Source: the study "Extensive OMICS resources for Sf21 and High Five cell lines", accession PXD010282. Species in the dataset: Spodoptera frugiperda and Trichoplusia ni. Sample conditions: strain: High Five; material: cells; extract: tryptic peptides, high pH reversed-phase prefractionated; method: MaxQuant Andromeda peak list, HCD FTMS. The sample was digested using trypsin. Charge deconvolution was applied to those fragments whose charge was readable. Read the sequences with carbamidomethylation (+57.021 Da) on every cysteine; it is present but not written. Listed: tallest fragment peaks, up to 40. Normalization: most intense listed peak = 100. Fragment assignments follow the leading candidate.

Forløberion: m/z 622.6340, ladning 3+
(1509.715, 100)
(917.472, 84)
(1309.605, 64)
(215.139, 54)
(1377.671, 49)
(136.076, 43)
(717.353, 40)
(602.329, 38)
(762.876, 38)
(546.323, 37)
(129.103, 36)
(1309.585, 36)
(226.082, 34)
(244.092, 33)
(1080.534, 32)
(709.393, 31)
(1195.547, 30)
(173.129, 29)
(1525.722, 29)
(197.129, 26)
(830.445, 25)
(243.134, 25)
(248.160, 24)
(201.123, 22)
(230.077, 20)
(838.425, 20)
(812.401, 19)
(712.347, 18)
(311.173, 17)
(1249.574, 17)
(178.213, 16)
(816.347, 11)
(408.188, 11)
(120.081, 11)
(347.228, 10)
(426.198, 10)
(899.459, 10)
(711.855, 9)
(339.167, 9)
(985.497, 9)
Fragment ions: 1509.715 = y13, 917.472 = y8, 1309.605 = y11, 136.076 = immonium Y, 717.353 = y6, 602.329 = y5, 129.103 = y1-H2O, 226.082 = b2-H2O, 244.092 = b2, 1080.534 = y9, 1195.547 = y10, 173.129 = int. IS-CO, 830.445 = y7, 201.123 = int. IS, 230.077 = int. ND, 426.198 = b4-H2O, 899.459 = y8-H2O, 711.855 = y12^2+, 339.167 = b3-H2O
Putative IDs:
1) ENISINDYSIDSRPDK 99%
PTMs: none
Elemental formula: C78H124N22O31
Calculated mass: 1864.8803 Da
Explained intensity: 57%
Organism: Trichoplusia ni
Order taken from the database: E1-N2, S12-K16